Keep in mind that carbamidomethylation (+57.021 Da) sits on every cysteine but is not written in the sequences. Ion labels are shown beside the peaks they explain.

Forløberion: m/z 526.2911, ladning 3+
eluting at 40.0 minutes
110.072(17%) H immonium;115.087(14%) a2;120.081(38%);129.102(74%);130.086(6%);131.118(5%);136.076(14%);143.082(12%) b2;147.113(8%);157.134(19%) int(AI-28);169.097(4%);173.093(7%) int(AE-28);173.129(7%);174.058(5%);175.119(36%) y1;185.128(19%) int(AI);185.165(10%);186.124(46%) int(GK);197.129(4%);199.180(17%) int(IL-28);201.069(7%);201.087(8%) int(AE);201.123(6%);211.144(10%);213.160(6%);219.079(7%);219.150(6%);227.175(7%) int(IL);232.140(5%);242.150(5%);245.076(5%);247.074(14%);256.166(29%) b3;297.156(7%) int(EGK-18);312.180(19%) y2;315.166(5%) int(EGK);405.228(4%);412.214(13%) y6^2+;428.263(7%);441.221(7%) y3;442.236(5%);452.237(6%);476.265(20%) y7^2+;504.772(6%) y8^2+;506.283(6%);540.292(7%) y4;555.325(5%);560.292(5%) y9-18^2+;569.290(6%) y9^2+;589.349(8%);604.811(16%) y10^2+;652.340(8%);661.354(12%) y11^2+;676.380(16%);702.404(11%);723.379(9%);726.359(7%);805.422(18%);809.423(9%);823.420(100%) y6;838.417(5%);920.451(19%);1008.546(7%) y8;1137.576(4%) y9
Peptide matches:
1) AAILAEGKPWVEHR, 99%
Monoisotopic mass: 1575.8522 Da
Explained intensity: 54%
Protein match: 3-hydroxyacyl-CoA dehydrogenase (HNV28_22315, A0A7Y4MT02)
Residues: 564-577
Species: Myxococcus xanthus
Precursor neutral mass: 1575.851 Da
Residues the ladder does not order: P9-W10

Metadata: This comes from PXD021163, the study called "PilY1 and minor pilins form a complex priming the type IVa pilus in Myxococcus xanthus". The sample material stems from Myxococcus xanthus DK 1622. The peptides result from digestion with trypsin. Acquisition instrument: Q Exactive.